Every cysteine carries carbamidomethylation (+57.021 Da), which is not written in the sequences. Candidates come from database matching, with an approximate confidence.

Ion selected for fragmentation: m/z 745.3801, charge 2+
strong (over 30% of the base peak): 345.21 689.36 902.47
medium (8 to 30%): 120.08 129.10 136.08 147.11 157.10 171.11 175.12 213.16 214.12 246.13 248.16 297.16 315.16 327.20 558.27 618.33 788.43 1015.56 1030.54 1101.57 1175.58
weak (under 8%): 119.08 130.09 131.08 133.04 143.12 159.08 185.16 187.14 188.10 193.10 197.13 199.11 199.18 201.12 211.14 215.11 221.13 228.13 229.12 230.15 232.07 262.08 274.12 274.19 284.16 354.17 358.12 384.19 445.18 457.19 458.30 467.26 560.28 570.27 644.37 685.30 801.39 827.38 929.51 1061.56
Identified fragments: 147.11 [y1] | 248.16 [y2] | 345.21 [y3] | 458.30 [y4] | 618.33 [y5] | 689.36 [y6] | 788.43 [y7] | 902.47 [y8] | 1015.56 [y9] | 1175.58 [y10] | 157.10 [b2] | 214.12 [b3] | 315.16 [b4] | 801.39 [b8] | 130.09 [y1-NH3] | 230.15 [y2-H2O] | 327.20 [y3-H2O] | 297.16 [b4-H2O] | 457.19 [b5-H2O] | 570.27 [b6-H2O] | 685.30 [b7-NH3] | 129.10 [a2] | 131.08 [internal GT-CO] | 143.12 [internal VA-CO] | 159.08 [internal GT] | 171.11 [internal VA] | 199.11 [internal PT] | 211.14 [internal IP] | 228.13 [internal IN] | 232.07 [internal AC] | 246.13 [internal CI-CO] | 262.08 [internal TC] | 274.12 [internal CI] | 445.18 [internal NVAC] | 133.04 [imm C(cam)]
Peptide: VGGTCINVACIPTK (99%)
Calculated monoisotopic mass: 1488.7429 Da
Error: +1.9 ppm
Matched intensity: 73%
Precursor neutral mass: 1488.746 Da
Order not fixed by the main ion series: V1-G2

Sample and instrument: Conditions of this sample: organism: Homo sapiens; material: ancient dental calculus; protein fraction: insoluble (GuHCl). Protease: trypsin.